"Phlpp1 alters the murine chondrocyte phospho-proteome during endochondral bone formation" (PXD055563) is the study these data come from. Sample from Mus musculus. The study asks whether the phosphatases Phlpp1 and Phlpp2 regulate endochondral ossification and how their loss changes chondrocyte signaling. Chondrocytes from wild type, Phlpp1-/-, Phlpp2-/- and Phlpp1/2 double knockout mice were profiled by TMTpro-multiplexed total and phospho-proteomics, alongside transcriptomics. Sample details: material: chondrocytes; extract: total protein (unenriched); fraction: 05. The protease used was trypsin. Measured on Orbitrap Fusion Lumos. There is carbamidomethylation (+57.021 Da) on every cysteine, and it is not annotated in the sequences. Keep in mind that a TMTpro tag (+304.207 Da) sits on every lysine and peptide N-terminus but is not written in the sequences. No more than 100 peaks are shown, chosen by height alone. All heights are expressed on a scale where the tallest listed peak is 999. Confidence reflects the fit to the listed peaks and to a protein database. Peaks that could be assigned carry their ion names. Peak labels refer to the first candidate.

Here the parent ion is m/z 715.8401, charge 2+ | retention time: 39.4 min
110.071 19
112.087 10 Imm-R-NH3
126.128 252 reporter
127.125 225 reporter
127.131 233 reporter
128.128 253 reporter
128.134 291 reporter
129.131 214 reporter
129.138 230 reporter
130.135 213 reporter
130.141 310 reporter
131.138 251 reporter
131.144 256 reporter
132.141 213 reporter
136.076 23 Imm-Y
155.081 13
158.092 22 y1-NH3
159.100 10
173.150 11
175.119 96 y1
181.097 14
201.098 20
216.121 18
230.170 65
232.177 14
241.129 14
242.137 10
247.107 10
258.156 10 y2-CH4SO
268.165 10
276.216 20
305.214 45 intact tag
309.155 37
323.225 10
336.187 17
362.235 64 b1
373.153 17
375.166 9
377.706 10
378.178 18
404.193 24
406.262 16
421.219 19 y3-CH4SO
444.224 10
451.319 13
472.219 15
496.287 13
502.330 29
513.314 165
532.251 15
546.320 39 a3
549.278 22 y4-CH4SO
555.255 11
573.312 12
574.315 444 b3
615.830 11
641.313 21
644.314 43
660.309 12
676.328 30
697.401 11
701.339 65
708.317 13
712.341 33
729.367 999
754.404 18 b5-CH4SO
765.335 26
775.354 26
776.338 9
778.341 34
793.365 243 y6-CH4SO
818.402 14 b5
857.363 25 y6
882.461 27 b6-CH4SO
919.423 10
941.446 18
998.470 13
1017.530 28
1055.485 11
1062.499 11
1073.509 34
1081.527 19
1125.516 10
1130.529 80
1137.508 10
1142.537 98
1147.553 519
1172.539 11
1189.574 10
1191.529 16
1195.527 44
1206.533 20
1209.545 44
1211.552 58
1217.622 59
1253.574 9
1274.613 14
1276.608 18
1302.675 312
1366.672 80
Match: GPDPM[Oxidation]QYM[Oxidation]R (0.95)
Modified residues: oxidation on M5 and oxidation on M8
Theoretical neutral mass: 1429.6655 Da
Error: +0.1 ppm
Matched intensity: 53%
Bond coverage: 4 of 8
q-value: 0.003
Protein match: Collagen alpha-1(II) chain (Col2a1, P28481)
Location: 1232-1240
Observed mass: 1429.666 Da